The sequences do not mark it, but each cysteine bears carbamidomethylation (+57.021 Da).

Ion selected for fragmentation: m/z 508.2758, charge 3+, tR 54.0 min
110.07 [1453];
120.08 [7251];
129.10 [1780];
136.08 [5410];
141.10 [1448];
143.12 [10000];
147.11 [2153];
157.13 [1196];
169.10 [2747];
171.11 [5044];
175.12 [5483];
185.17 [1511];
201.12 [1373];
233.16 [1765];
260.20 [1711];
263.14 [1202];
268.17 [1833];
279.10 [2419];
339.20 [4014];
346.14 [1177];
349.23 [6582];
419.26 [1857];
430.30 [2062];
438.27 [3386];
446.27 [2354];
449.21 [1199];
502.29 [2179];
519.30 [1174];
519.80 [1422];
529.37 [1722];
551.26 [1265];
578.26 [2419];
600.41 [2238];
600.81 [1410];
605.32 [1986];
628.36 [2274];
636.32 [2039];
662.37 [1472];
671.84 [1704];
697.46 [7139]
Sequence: AVYDFTEPAVAVIK
Reliability: 99%
Elemental formula: C72H111N15O21
Calculated monoisotopic mass: 1521.8079 Da
Intensity explained: 67%
Cleavages seen: 7 of 13
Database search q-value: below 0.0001
Protein match: Bifunctional purine biosynthesis protein PurH (purH, Q0RRJ4)
Neutral mass: 1521.806 Da
Order taken from the database: A1-V2, Y3-E7, A11-V12
Fragment ions: F immonium 120.08, y(1)-H2O 129.10, Y immonium 136.08, internal PA-CO 141.10, a(2) 143.12, y(1) 147.11, internal PA 169.10, b(2) 171.11, y(2) 260.20, internal VY 263.14, internal PAV 268.17, internal YD 279.10, internal PAVA 339.20, y(7)++ 349.23, y(4) 430.30, internal PAVAV 438.27, y(5) 529.37, b(5)-H2O 578.26, y(6) 600.41, y(7) 697.46

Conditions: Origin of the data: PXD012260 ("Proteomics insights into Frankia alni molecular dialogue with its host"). The sample comes from Frankia alni ACN14a. Recorded for this sample: strain: ACN14a. Digestion: trypsin. For these measurements the instrument was Q Exactive.